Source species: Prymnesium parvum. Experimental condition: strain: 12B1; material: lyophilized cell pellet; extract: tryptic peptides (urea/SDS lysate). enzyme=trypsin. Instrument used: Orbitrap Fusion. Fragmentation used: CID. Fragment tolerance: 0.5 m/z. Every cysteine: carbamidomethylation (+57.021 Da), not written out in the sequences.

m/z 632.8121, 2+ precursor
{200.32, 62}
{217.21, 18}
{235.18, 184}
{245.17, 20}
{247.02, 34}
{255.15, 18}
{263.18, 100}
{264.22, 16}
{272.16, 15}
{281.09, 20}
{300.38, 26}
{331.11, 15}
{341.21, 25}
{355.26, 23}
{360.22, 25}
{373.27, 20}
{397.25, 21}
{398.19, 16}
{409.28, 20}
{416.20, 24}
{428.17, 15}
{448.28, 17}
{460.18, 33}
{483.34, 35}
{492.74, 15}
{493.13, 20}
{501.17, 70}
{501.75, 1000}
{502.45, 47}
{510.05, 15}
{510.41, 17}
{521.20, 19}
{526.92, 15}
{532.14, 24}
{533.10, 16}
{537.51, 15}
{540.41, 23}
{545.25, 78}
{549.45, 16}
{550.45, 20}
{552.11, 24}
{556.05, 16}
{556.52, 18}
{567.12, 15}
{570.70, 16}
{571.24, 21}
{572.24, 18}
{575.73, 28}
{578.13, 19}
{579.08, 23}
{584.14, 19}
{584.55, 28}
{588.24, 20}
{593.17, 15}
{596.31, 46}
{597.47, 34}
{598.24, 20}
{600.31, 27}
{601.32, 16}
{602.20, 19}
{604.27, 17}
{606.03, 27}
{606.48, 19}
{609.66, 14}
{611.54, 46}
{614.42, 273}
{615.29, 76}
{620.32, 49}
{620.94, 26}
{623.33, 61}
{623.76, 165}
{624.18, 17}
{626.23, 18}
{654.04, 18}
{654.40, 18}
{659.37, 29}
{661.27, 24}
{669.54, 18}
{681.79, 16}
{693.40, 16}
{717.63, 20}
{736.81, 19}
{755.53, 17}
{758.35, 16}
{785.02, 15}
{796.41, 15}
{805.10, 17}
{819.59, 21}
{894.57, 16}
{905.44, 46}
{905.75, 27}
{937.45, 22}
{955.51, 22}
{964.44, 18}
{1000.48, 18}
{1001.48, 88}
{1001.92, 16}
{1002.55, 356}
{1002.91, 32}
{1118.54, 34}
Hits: {"DFPFFTTVYK": "99%"}
Bonds covered: 5 of 9
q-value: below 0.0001
From protein: Glycerol-3-phosphate dehydrogenase [NAD(+)] (AB1Y20_005393, A0AB34J407)
Protein positions: 340-349
Protein's organism: Prymnesium parvum
Peak labels:
m/z 235.18: a2
m/z 263.18: b2
m/z 360.22: b3
m/z 501.75: y8++
m/z 611.54: y5
m/z 623.76: parent-H2O++
m/z 905.44: y7
m/z 937.45: b8-H2O
m/z 955.51: b8
m/z 1002.55: y8
m/z 1118.54: b9